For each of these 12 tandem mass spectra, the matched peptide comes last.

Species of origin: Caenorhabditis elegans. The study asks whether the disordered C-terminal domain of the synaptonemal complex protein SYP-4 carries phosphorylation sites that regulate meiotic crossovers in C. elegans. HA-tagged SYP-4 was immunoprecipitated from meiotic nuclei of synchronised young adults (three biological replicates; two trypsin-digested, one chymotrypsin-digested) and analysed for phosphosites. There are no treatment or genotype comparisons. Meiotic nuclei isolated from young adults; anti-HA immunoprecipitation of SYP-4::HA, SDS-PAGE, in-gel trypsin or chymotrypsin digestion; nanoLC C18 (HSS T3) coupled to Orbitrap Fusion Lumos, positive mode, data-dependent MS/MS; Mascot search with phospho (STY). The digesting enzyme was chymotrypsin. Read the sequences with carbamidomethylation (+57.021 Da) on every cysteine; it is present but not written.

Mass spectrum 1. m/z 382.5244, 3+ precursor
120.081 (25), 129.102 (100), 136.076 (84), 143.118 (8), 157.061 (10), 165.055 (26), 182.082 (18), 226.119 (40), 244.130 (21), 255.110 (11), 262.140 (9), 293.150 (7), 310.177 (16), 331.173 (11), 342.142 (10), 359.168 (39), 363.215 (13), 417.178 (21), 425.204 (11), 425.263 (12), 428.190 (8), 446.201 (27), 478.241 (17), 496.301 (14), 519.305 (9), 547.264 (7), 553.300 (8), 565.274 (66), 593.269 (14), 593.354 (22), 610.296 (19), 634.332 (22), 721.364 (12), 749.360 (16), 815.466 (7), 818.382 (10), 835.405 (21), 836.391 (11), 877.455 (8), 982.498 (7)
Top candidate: SDRSFKDKY
Estimated confidence: 99%
Could also be: nothing close
Labelled peaks: {"y1": 182.082, "y2": 310.177, "y3": 425.204, "y4": 553.300, "b3": 359.168, "b4": 446.201, "b5": 593.269, "b6": 721.364, "b7": 836.391, "y2-NH3": 293.150, "b3-NH3": 342.142, "b4-H2O": 428.190, "b7-H2O": 818.382, "a3": 331.173, "a5": 565.274, "int(RSFK)": 519.305, "imm F": 120.081, "imm Y": 136.076}

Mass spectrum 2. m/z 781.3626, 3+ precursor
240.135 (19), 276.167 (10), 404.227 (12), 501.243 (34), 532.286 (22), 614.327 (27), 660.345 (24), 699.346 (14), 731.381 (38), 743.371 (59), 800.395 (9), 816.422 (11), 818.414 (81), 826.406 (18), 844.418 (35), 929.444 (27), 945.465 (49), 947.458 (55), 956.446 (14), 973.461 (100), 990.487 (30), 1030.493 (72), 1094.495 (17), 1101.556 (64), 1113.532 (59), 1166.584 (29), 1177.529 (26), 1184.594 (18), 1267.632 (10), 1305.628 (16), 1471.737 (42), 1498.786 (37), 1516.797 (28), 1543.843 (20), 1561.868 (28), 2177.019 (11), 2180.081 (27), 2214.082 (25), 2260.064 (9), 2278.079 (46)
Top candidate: RNTEIETEKM[Oxidation]M[Oxidation]ESAQQQRT
Estimated confidence: 99%
Could also be: nothing close
Labelled peaks: {"y2": 276.167, "y3": 404.227, "y4": 532.286, "y5": 660.345, "y6": 731.381, "y7": 818.414, "y8": 947.458, "y9": 1094.495, "b4": 501.243, "b5": 614.327, "b6": 743.371, "b7": 844.418, "b8": 973.461, "b9": 1101.556, "y8-H2O": 929.444, "y9-CH4SO": 1030.493, "y10-CH4SO": 1177.529, "y11-CH4SO": 1305.628, "b7-H2O": 826.406, "b10-CH4SO": 1184.594, "a7": 816.422, "a8": 945.465}

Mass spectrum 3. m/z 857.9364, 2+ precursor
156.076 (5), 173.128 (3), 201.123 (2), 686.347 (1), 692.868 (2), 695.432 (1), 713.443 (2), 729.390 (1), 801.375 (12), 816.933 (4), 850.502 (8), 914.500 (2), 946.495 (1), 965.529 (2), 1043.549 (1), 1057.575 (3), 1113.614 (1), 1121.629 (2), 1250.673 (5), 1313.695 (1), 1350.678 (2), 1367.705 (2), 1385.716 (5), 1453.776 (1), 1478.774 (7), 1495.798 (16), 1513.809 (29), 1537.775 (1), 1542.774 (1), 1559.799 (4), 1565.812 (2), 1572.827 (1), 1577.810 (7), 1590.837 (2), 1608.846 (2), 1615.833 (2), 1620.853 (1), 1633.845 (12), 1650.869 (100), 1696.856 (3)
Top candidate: SIAEERDKRM[Oxidation]AQKH
Estimated confidence: 90%
Could also be: nothing close
Labelled peaks: {"y1": 156.076, "y7": 914.500, "b2": 201.123, "b6": 686.347, "b7": 801.375, "b13": 1559.799, "y7-CH4SO": 850.502, "y8-CH4SO": 965.529, "y9-CH4SO": 1121.629, "y10-CH4SO": 1250.673, "b12-CH4SO": 1367.705, "b13-CH4SO": 1495.798, "b13-NH3": 1542.774, "a2": 173.128}

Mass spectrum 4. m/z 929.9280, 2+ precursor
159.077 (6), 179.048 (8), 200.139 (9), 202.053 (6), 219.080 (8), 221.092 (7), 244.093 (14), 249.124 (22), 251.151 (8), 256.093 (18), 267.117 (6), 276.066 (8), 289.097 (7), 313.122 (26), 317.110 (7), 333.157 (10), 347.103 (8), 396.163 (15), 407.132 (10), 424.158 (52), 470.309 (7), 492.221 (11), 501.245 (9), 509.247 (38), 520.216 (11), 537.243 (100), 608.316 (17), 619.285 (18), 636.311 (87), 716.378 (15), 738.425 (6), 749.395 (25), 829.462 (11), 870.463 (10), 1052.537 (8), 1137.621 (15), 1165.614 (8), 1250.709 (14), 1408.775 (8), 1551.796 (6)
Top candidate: DCAKKIIQNEGMSAM[Oxidation]F
Estimated confidence: 85%
Could also be: nothing close
Labelled peaks: {"y2": 313.122, "b2": 276.066, "b3": 347.103, "b6": 716.378, "b7": 829.462, "y2-CH4SO": 249.124}

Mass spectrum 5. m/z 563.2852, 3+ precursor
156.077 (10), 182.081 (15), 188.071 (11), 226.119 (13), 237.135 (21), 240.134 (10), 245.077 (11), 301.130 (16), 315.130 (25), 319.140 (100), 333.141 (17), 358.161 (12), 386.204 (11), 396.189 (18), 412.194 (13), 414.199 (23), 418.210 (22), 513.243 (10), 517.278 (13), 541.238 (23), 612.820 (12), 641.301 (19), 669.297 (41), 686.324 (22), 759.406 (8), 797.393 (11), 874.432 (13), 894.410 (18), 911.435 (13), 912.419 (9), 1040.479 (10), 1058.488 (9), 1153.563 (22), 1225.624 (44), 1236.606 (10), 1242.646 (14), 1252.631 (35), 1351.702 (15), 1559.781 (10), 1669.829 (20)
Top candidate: QGSREQKDELVVHY
Estimated confidence: 99%
Could also be: nothing close
Labelled peaks: {"y1": 182.081, "y2": 319.140, "y3": 418.210, "y4": 517.278, "y6": 759.406, "y7": 874.432, "y13": 1559.781, "b6": 686.324, "b9": 1058.488, "y2-H2O": 301.130, "b4-NH3": 412.194, "b5-NH3": 541.238, "b6-NH3": 669.297, "b7-NH3": 797.393, "b8-H2O": 911.435, "b8-NH3": 912.419, "b9-H2O": 1040.479, "b10-H2O": 1153.563, "b11-H2O": 1252.631, "b12-H2O": 1351.702, "int(VH)": 237.135, "int(DE)": 245.077, "int(DEL)": 358.161, "int(EQK)": 386.204}

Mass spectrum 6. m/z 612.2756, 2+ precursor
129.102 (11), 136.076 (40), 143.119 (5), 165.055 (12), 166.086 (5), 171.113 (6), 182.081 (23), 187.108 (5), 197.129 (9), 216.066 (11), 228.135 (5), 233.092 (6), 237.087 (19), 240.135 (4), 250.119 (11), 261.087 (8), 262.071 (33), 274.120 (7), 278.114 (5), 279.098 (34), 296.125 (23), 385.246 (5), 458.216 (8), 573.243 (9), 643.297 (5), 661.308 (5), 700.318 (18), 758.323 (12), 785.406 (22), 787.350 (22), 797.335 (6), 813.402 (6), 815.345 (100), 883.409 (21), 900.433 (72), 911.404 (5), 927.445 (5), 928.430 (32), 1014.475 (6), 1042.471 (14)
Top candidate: DWRDANGINY
Estimated confidence: 99%
Could also be: nothing close
Labelled peaks: {"y1": 182.081, "y2": 296.125, "b3": 458.216, "b4": 573.243, "b6": 758.323, "b7": 815.345, "b8": 928.430, "b9": 1042.471, "y2-H2O": 278.114, "y2-NH3": 279.098, "b7-H2O": 797.335, "b8-NH3": 911.404, "a2": 274.120, "a7": 787.350, "a8": 900.433, "a9": 1014.475, "int(GI-CO)": 143.119, "int(GI)": 171.113, "int(IN)": 228.135, "imm Y": 136.076}

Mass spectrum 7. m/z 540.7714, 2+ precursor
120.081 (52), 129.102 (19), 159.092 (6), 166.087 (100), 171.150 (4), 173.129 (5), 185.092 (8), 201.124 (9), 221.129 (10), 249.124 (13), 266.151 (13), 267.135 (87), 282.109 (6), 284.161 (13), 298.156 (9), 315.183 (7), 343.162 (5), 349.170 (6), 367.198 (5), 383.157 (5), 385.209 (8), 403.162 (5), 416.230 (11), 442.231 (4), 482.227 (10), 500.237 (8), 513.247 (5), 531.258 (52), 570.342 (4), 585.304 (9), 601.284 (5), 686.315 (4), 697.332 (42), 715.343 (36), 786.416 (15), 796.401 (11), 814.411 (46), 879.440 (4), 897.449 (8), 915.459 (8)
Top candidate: KWTDPSVTF
Estimated confidence: 99%
Could also be: nothing close
Labelled peaks: {"y1": 166.087, "y2": 267.135, "b2": 315.183, "b3": 416.230, "b4": 531.258, "b6": 715.343, "b7": 814.411, "b8": 915.459, "y2-H2O": 249.124, "b2-NH3": 298.156, "b4-H2O": 513.247, "b6-H2O": 697.332, "b6-H2O(2+)": 349.170, "b7-H2O": 796.401, "b8-H2O": 897.449, "a7": 786.416, "int(VT-CO)": 173.129, "int(PS)": 185.092, "int(VT)": 201.124, "int(PSV-H2O)": 266.151, "int(PSV)": 284.161, "int(PSVT)": 385.209, "int(WTD)": 403.162, "imm F": 120.081, "imm W": 159.092}

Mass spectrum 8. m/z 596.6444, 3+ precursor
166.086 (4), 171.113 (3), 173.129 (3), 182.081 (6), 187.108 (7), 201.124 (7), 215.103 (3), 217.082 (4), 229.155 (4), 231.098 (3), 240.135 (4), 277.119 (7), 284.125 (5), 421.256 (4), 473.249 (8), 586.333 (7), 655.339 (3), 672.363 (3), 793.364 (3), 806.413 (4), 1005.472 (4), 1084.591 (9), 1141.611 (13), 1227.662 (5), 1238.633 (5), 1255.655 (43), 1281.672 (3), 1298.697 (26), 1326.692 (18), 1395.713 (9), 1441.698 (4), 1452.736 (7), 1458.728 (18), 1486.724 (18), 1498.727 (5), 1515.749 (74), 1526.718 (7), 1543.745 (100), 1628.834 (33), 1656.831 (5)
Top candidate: RSGTAIVRNEGNACGIL
Estimated confidence: 99%
Could also be: nothing close
Labelled peaks: {"b5": 473.249, "b6": 586.333, "b8(2+)": 421.256, "b10": 1084.591, "b11": 1141.611, "b12": 1255.655, "b13": 1326.692, "b14": 1486.724, "b15": 1543.745, "b16": 1656.831, "b12-NH3": 1238.633, "b13-NH3(2+)": 655.339, "b15-NH3": 1526.718, "a12": 1227.662, "a13": 1298.697, "a14": 1458.728, "a15": 1515.749, "a16": 1628.834, "int(GI)": 171.113}

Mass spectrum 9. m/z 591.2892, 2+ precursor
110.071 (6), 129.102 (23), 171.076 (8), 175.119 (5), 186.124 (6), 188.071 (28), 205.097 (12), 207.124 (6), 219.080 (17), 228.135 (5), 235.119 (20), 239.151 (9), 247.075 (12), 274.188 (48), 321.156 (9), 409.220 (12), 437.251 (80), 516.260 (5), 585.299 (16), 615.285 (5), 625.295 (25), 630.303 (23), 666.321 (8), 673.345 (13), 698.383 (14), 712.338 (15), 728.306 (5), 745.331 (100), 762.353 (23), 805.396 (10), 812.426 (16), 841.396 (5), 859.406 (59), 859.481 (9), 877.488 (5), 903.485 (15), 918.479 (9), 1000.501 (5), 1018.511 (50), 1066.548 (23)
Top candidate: DMLRNDVRY
Estimated confidence: 99%
Could also be: nothing close
Labelled peaks: {"y3": 437.251, "y5": 666.321, "y8": 1066.548, "b2": 247.075, "b4": 516.260, "b5": 630.303, "b6": 745.331, "b8": 1000.501, "y2-NH3": 321.156, "y6-NH3": 805.396, "y7-NH3": 918.479, "b6-NH3": 728.306, "a2": 219.080}

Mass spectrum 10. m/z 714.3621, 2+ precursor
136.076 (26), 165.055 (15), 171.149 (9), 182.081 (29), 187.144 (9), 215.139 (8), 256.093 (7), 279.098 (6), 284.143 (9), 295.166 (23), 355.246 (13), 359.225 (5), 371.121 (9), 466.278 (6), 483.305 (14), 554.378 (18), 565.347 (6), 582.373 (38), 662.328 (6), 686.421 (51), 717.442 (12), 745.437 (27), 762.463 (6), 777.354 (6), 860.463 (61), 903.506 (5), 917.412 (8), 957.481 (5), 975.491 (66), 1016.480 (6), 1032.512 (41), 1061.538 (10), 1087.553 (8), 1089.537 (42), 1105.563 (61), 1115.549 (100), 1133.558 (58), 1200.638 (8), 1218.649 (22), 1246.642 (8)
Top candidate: VVRQVYDDGTLY
Estimated confidence: 99%
Could also be: nothing close
Labelled peaks: {"y1": 182.081, "y2": 295.166, "b3": 355.246, "b4": 483.305, "b5": 582.373, "b6": 745.437, "b7": 860.463, "b8": 975.491, "b9": 1032.512, "b10": 1133.558, "b11": 1246.642, "b4-NH3": 466.278, "b5-NH3": 565.347, "b8-H2O": 957.481, "b10-H2O": 1115.549, "a2": 171.149, "a5": 554.378, "a6": 717.442, "a10": 1105.563, "a11": 1218.649, "int(TL-CO)": 187.144, "int(TL)": 215.139, "int(YD)": 279.098, "imm Y": 136.076}

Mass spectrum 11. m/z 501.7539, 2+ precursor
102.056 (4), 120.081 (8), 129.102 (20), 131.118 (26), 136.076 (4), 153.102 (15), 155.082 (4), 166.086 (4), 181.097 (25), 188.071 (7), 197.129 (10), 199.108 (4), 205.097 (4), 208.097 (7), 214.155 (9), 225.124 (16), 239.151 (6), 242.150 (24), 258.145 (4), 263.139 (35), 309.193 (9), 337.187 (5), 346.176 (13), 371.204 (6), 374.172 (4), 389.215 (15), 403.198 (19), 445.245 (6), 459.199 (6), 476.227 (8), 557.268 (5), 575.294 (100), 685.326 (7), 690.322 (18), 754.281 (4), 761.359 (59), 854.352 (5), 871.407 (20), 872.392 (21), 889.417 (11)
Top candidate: LQADVRDW
Estimated confidence: 99%
Could also be: nothing close
Labelled peaks: {"y1": 205.097, "y3": 476.227, "y4": 575.294, "y5": 690.322, "y6": 761.359, "y7": 889.417, "b2": 242.150, "y3-NH3": 459.199, "y7-H2O": 871.407, "y7-NH3": 872.392, "b2-NH3": 225.124, "a2": 214.155, "int(DVR)": 371.204}

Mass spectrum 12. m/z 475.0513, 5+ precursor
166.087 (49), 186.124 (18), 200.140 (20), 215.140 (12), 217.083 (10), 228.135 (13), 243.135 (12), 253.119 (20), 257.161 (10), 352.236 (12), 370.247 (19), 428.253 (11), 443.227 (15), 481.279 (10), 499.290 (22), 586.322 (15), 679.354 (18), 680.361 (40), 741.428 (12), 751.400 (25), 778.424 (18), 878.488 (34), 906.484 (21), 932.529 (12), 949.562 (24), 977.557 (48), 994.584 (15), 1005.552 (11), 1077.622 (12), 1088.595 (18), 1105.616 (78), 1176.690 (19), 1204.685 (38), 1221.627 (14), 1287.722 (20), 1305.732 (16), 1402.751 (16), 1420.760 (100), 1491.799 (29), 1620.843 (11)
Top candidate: AKGADKAVHVQVTDAEAGKLESF
Estimated confidence: 99%
Could also be: nothing close
Labelled peaks: {"y1": 166.087, "y2": 253.119, "y6": 680.361, "y7": 751.400, "b2": 200.140, "b3": 257.161, "b5": 443.227, "b8": 741.428, "b9": 878.488, "b10": 977.557, "b11": 1105.616, "b12": 1204.685, "b13": 1305.732, "b14": 1420.760, "b15": 1491.799, "b16": 1620.843, "b11-NH3": 1088.595, "b13-H2O": 1287.722, "b14-H2O": 1402.751, "a10": 949.562, "a11": 1077.622, "a12": 1176.690, "int(KG)": 186.124, "int(LE-CO)": 215.140, "int(TD)": 217.083, "int(VQ)": 228.135, "int(LE)": 243.135, "int(AGKL)": 370.247, "int(VQVT)": 428.253}